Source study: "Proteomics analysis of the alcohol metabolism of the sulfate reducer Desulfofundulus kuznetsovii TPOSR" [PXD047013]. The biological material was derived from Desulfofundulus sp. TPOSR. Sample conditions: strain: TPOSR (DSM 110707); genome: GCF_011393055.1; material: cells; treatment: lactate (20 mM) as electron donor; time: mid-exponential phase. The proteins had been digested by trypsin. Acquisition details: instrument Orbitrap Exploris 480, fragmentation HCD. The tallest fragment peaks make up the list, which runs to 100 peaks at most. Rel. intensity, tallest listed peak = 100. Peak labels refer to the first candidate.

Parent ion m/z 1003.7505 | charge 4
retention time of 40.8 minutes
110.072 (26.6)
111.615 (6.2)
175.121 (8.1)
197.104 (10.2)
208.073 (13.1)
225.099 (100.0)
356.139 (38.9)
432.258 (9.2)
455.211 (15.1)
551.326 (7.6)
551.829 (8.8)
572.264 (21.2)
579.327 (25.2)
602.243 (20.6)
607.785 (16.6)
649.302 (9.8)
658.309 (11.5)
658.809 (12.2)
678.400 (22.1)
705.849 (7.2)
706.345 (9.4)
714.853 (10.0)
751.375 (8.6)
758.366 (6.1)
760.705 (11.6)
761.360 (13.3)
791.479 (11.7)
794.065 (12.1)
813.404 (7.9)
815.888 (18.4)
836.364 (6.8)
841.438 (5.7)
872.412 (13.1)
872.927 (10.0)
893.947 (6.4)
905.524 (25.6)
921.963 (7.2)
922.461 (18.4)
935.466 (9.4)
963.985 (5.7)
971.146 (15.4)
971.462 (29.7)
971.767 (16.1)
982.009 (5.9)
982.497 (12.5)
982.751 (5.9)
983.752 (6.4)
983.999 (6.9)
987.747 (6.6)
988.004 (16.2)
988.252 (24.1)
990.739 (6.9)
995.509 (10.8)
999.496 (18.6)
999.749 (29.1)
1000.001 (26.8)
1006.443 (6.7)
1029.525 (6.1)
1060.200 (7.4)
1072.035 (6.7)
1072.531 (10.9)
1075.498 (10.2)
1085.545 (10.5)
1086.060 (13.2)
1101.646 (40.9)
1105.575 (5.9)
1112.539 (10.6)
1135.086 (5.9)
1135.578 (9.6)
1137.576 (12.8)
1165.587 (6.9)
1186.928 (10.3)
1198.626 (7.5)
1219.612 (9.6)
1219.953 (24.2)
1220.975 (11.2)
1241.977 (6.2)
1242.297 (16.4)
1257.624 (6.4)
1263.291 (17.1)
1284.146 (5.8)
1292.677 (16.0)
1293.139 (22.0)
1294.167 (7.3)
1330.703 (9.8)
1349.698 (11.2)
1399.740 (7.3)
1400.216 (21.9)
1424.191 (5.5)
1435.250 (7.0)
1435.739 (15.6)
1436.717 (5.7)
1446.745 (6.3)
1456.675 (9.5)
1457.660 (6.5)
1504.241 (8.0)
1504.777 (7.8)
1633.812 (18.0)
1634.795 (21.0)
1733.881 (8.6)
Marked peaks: 175.121 = y1+ +R, 432.258 = y4+ +SAV, 579.327 = y5+ +F, 678.400 = y6+ +V, 791.479 = y7+ +L, 905.524 = y8+ +N, 1101.646 = y10+ +PV, 551.326 = y10++, 1330.703 = y12+ +ND, 1633.812 = y15+ +GMD, 935.466 = y17++ +HV, 1085.545 = y20++ +TQA, 1135.086 = y21++ +V, 1435.250 = y27++, 1137.576 = y32+++, 1219.612 = y34+++ +VM[+15.9949], 1263.291 = y35+++ +M, 225.099 = b2+ +SH, 356.139 = b3+ +M, 455.211 = b4+ +V, 602.243 = b5+ +M[+15.9949], 836.364 = b7+ +PH, 1006.443 = b9+ +GI, 572.264 = b10++ +H, 607.785 = b11++ +A, 658.309 = b12++ +T, 714.853 = b13++ +I, 758.366 = b14++ +S, 815.888 = b15++ +D, 872.412 = b16++ +L, 921.963 = b17++ +V, 1072.035 = b20++ +TQA, 760.705 = b21+++ +H, 1284.146 = y24-NH3++, 649.302 = b12-H2O++, 705.849 = b13-H2O++, 197.104 = a2+, 987.747 = p-CH4SO++++, 999.496 = p-NH3++++, 110.072 = imm. H, 551.829 = y10++ isotope, 658.809 = b12++ isotope, 706.345 = b13-H2O++ isotope, 988.004 = p-CH4SO++++ isotope, 988.252 = p-CH4SO++++ 2nd isotope, 999.749 = p-NH3++++ isotope, 1000.001 = p-NH3++++ 2nd isotope, 1072.531 = b20++ isotope, 1135.578 = y21++ isotope, 1219.953 = y34+++ isotope, 1435.739 = y27++ isotope
Ranked matches:
1. SHMVM[+15.9949]PHGIHATISDLVTQAHVGMDNDPVNLVFSAVR (99%)
Theoretical neutral mass: 4010.9553 Da; Intensity explained: 62%; Backbone bonds with an ion: 25 of 36